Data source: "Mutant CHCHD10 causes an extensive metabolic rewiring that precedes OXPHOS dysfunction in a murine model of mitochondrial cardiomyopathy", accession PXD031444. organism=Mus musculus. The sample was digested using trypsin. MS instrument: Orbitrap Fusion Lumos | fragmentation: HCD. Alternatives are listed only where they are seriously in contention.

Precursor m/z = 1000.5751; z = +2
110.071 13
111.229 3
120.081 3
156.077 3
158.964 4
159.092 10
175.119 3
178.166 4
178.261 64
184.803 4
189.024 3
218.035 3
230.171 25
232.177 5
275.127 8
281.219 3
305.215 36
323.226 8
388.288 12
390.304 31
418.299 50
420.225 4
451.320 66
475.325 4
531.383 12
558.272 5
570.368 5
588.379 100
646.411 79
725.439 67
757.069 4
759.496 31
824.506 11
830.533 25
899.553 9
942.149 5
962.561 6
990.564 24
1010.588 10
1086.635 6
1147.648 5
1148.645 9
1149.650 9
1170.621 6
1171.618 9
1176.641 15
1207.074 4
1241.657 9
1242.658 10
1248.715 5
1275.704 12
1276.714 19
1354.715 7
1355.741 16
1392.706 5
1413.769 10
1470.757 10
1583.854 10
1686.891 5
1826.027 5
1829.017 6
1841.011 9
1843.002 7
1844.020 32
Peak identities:
y1 +K(+304.21): 451.320
y2 +H: 588.379
y3 +H: 725.439
y4 +V: 824.506
y5 +W: 1010.588
y6 +C(+57.02): 1170.621
y7 +A: 1241.657
b1 +(+304.21)-I: 418.299
b2 +L: 531.383
b3 +D: 646.411
b4 +I: 759.496
b5 +A: 830.533
b6 +C(+57.02): 990.564
b7 +W: 1176.641
b8 +V: 1275.704
y2-H2O: 570.368
a1: 390.304
a6: 962.561
a7: 1148.645
internal-HH: 275.127
imm. H: 110.071
imm. W: 159.092
cleaved tag: 305.215
a7 isotope: 1149.650
y7 isotope: 1242.658
Sequences that fit:
- (+304.21)-ILDIAC(+57.02)WVHHK(+304.21)	almost certain
Modified residues: a TMTpro tag on the N-terminus, carbamidomethylation on C6 and a TMTpro tag on K11
Theoretical neutral mass: 1999.1323 Da
Precursor error: +1.7 ppm
Backbone bonds with an ion: 10 of 10
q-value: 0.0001
Source protein: Cathepsin D (Ctsd, P18242)
Neutral mass: 1999.136 Da
Residues whose order the peaks leave open: none